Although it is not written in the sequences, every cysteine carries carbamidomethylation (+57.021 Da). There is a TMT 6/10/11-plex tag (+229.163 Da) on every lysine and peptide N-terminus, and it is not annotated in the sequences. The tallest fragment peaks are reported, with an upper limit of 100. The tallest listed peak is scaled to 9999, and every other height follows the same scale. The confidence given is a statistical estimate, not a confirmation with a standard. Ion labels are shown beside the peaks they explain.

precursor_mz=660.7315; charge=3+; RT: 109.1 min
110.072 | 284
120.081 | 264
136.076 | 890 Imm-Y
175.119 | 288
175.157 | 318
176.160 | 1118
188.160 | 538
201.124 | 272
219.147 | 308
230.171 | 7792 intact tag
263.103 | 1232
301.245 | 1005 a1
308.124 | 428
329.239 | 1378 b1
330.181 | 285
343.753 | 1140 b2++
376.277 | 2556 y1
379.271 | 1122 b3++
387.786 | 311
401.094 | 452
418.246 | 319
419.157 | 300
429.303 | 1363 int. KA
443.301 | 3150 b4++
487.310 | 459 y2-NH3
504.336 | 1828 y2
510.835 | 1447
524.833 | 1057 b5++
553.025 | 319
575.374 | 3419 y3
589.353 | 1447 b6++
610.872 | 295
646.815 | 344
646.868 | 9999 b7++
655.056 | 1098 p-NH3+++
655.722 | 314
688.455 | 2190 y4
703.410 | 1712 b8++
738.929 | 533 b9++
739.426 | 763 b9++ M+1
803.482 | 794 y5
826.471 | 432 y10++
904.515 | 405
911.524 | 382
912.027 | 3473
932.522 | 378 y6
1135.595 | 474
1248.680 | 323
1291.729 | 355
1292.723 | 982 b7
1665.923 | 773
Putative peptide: VKAQYEDIAQK
Match confidence: near certain, 99%
Error: +3.4 ppm | Explained intensity: 75% | Bonds covered: 10 of 10 | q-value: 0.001 | Cleavage: one end was not made by the enzyme | Order taken from the database: none

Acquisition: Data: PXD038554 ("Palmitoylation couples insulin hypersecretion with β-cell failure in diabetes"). In terms of species, the sample is from Mus musculus. Recorded for this sample: material: pancreatic islets; extract: acyl-RAC palmitoylated protein enrichment. Enzyme used for proteolysis: trypsin. MS used: Q Exactive HF.